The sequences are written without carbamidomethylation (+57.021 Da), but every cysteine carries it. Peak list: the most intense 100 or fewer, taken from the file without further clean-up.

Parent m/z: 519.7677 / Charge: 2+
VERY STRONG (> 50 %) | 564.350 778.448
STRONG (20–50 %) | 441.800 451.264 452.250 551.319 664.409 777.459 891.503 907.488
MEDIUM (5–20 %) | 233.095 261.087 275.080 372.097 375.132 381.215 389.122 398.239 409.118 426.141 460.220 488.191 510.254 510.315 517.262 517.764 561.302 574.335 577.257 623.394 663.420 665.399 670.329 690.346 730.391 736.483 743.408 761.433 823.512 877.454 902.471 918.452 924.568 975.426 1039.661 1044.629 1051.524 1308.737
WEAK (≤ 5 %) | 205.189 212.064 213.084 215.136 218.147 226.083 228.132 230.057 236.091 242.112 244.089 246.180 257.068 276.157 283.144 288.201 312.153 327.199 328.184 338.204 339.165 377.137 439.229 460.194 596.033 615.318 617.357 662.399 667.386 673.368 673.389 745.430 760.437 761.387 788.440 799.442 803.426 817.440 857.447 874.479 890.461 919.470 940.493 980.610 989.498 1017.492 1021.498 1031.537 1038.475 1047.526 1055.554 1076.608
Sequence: MENLVAYAK
Confidence: 0.99
Mods: none
Precursor error: -0.7 ppm
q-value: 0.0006
Stretches of unproven order: A8-K9
Interpreted peaks: y2 218.147; a2 233.095; b2 261.087; b3 375.132; y3 381.215; NLVA internal 398.239; y4 452.250; y5 551.319; y6 664.409; y7-NH3 761.433; y7 778.448; y8-NH3 890.461; y8 907.488

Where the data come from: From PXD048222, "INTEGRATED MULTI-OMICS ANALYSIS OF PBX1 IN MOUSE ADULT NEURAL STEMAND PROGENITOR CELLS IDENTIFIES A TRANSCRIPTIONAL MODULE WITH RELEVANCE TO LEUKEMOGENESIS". In terms of species, the sample is from Mus musculus. Digest: trypsin. Which instrument? timsTOF Pro 2. The peak lists were processed by MaxQuant, which moves fragments of known charge to their 1+ m/z.